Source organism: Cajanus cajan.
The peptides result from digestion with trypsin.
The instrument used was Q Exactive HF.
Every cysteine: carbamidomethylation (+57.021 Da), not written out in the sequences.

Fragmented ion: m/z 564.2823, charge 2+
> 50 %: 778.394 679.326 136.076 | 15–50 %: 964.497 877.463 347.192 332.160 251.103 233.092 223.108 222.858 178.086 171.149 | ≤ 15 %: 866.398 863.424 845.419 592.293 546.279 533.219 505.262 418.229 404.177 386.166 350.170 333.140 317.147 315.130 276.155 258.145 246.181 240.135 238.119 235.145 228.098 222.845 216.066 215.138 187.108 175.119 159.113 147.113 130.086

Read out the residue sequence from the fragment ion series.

Taking the precursor at m/z 564.2823 with its charge of 2+, we get a neutral mass of 1126.550 Da.

y ions, from the C-terminus, starting at water plus a proton (19.018):
y1 147.113: +128.095 = K
y2 276.155: +129.042 = E
y3 347.192: +71.037 = A
y4 418.229: +71.037 = A
y5 505.262: +87.033 = S
y6 592.293: +87.031 = S
y7 679.326: +87.033 = S
y8 778.394: +99.068 = V
y9 877.463: +99.069 = V
y10 964.497: +87.034 = S
Mass difference, last y ion to MH+: 163.06 = Y

b ladder from the N-terminus, baseline proton = 1.007:
b2 251.103: +250.096 = a gap consistent with S + Y
b3 350.170: +99.067 = V

Answer: the peptide is YSVVSSSAAEK, with calculated mass 1126.551 Da.

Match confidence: 99%
Fragment assignments: y1-NH3 at 130.086, Imm-Y at 136.076, y1 at 147.113, int SV-CO at 159.113, int SV at 187.108, a2 at 223.108, b2-H2O at 233.092, b2 at 251.103, y2-H2O at 258.145, y2 at 276.155, int SSAA at 317.147, b3-H2O at 332.160, int SSSA at 333.140, y3 at 347.192, b3 at 350.170, y4 at 418.229, y5 at 505.262, y6 at 592.293, y7 at 679.326, y8 at 778.394, y9 at 877.463, y10 at 964.497